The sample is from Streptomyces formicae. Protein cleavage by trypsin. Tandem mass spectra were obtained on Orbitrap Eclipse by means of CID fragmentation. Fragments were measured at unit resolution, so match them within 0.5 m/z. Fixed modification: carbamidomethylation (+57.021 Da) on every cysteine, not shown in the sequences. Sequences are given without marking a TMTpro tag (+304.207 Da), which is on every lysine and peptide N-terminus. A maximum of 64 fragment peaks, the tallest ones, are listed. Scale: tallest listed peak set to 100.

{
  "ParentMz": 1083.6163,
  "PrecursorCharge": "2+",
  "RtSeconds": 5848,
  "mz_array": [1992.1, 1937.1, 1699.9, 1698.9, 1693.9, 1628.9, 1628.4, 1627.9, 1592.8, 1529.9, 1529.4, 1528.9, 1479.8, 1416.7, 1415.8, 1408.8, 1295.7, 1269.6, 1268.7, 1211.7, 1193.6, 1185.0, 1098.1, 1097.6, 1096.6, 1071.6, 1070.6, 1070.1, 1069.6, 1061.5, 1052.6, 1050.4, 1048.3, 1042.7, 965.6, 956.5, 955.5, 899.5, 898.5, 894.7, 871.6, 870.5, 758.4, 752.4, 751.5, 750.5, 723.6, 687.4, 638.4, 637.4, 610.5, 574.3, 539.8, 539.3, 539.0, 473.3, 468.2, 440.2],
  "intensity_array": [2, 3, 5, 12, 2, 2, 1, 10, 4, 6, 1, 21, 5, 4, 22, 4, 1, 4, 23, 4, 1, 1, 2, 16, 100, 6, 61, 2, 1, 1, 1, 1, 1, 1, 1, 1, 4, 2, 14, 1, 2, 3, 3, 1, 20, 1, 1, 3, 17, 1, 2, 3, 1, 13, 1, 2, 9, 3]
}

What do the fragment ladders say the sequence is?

The precursor's neutral mass is 2165.218 Da, given m/z 1083.6163 and charge 2+.

y ladder from the C-terminus, baseline water + proton = 19.018:
y ion 473.3: +454.3 = an open gap
y ion 574.3: +101.0 = T
y ion 687.4: +113.1 = L/I
y ion 758.4: +71.0 = A
y ion 1096.6: +338.2 = an open gap
y ion 1211.7: +115.1 = D
y ion 1268.7: +57.0 = G
y ion 1415.8: +147.1 = F
y ion 1528.9: +113.1 = L/I
y ion 1627.9: +99.0 = V
y ion 1698.9: +71.0 = A
Remaining mass between the last y ion and MH+: 467.3 = Y with the terminal +304.21

The b series goes from the N-terminus, and its starting value is a proton (1.007):
b1 468.2: +467.2 = Y with the terminal +304.21
b2 539.3: +71.1 = A
b3 638.4: +99.1 = V
b4 751.5: +113.1 = L/I
b5 898.5: +147.0 = F
b6 955.5: +57.0 = G
b7 1070.6: +115.1 = D
b9 1295.7: +225.1 = possibly P + Q (order not shown)
b10 1408.8: +113.1 = L/I
b11 1479.8: +71.0 = A
b12 1592.8: +113.0 = L/I
b13 1693.9: +101.1 = T
b ion 1992.1: +298.2 = an open gap
Step from the last b ion to MH+ less water: 156.1 = R

Combined: YAVLFGD{225.1}LALT{298.2}R. These steps give only the mass of each gap. L is written for L/I.

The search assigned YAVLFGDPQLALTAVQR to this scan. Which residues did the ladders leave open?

225.1 Da is PQ, whose residues add up to 225.111.
298.2 Da is AVQ, whose residues add up to 298.164.
Whole peptide: calculated 2165.217 Da, measured 2165.218.

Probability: 99%
Peaks accounted for: 440.2 a1, 468.2 b1, 473.3 y4, 539.3 b2, 574.3 y5, 610.5 a3, 638.4 b3, 687.4 y6, 751.5 b4, 752.4 b4 M+1, 758.4 y7, 870.5 a5, 898.5 b5, 899.5 b5 M+1, 955.5 b6, 956.5 b6 M+1, 1052.6 b7-H2O, 1070.6 b7, 1071.6 b7 M+1, 1096.6 y10, 1097.6 y10 M+1, 1193.6 y11-H2O, 1211.7 y11, 1268.7 y12, 1269.6 y12 M+1, 1295.7 b9, 1408.8 b10, 1415.8 y13, 1416.7 y13 M+1, 1479.8 b11, 1528.9 y14, 1592.8 b12, 1627.9 y15, 1693.9 b13, 1698.9 y16, 1699.9 y16 M+1, 1992.1 b16